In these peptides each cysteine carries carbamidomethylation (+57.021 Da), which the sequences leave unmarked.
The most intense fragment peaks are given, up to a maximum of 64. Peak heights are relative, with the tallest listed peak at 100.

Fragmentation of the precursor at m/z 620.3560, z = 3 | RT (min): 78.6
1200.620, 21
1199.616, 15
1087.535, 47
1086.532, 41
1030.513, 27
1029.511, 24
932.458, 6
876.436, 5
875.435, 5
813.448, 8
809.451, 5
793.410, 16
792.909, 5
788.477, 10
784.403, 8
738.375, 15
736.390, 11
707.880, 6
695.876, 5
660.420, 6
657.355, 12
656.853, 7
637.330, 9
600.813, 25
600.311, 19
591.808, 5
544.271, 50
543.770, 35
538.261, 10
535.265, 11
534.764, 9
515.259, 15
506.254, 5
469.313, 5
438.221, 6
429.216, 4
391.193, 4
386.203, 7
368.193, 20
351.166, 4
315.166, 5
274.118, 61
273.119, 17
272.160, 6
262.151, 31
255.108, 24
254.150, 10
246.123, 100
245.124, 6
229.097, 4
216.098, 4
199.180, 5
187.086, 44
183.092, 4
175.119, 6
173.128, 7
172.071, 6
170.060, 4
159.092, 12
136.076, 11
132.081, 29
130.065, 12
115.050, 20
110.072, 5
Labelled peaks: 136.08 Y immonium, 469.31 b3, 591.81 b10-NH3++, 660.42 y5, 695.88 y12++, 788.48 y6, 809.45 b7
Candidate: K[+114.0429]LIPDGAYVQFIRPK
Posterior probability: 0.90
PTMs: a diglycine remnant of ubiquitin on K1; Monoisotopic mass: 1858.0465 Da; Matched intensity: 5%; Backbone bonds with an ion: 4 of 14; Species: Phaffia rhodozyma; Neutral mass: 1858.046 Da
Probable co-eluting peptide: SWNGTIIGPGHTVFESR, 3+, precursor 619.98. Ions: 175.12 y1, 262.15 y2, 274.12 b2, 391.19 y3, 538.26 y4, 637.33 y5, 738.38 y6, 875.44 y7, 932.46 y8, 1029.51 y9, 1086.53 y10, 1199.62 y11

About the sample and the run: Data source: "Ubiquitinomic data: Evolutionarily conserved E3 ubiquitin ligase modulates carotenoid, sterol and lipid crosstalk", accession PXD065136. The origin of the sample is Phaffia rhodozyma. Sample details: strain: CBS 6938; material: cells; time: 12 h culture; extract: K-ε-GG ubiquitin remnant peptide enrichment. The proteins underwent trypsin digestion. Instrument: Q Exactive HF-X, HCD.